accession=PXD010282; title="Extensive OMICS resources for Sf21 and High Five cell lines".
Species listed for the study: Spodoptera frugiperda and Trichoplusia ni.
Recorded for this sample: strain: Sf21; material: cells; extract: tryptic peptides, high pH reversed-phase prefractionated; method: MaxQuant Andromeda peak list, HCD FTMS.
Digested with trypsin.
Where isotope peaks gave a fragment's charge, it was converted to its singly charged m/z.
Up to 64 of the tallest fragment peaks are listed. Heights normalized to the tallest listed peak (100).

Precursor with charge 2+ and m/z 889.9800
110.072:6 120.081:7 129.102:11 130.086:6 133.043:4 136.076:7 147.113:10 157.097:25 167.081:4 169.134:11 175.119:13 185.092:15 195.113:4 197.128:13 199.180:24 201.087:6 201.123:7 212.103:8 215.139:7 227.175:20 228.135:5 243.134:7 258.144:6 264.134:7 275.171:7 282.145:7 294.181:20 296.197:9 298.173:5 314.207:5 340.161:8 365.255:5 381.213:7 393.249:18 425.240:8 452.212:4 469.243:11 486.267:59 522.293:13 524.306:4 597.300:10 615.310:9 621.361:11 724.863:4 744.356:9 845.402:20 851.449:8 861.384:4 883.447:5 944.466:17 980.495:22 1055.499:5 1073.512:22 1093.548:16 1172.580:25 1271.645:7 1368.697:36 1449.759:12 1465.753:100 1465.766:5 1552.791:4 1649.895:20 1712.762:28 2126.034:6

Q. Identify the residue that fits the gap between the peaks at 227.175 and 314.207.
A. The gap comes to 87.032. The residue that fits is serine (S), residue mass 87.032.

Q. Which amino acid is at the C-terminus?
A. K, that is, lysine.

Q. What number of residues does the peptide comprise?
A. The peptide has 16 residues.

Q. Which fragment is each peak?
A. 147.113 -> y1; 275.171 -> y2; 486.267 -> y4; 615.310 -> y5; 744.356 -> y6; 845.402 -> y7; 944.466 -> y8; 1073.512 -> y9; 1172.580 -> y10; 1271.645 -> y11; 1368.697 -> y12; 1465.753 -> y13; 1552.791 -> y14; 227.175 -> b2; 314.207 -> b3; 129.102 -> y1-H2O; 130.086 -> y1-NH3; 258.144 -> y2-NH3; 469.243 -> y4-NH3; 597.300 -> y5-H2O; 1055.499 -> y9-H2O; 724.863 -> y13-NH3^2; 296.197 -> b3-H2O; 393.249 -> b4-H2O; 199.180 -> a2; 157.097 -> internal-SP-CO; 167.081 -> internal-SP-H2O; 169.134 -> internal-PV-CO; 185.092 -> internal-SP; 195.113 -> internal-PP; 197.128 -> internal-PV; 201.123 -> internal-LS; 212.103 -> internal-PN; 264.134 -> internal-SPP-H2O; 282.145 -> internal-SPP; 294.181 -> internal-PPV; 340.161 -> internal-PNQ; 381.213 -> internal-SPPV; 425.240 -> internal-PVVE; 522.293 -> internal-PPVVE; 524.306 -> internal-PVVEV; 621.361 -> internal-PPVVEV

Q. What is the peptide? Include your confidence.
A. ILSPPVVEVTEEPNQK (prob. 0.99)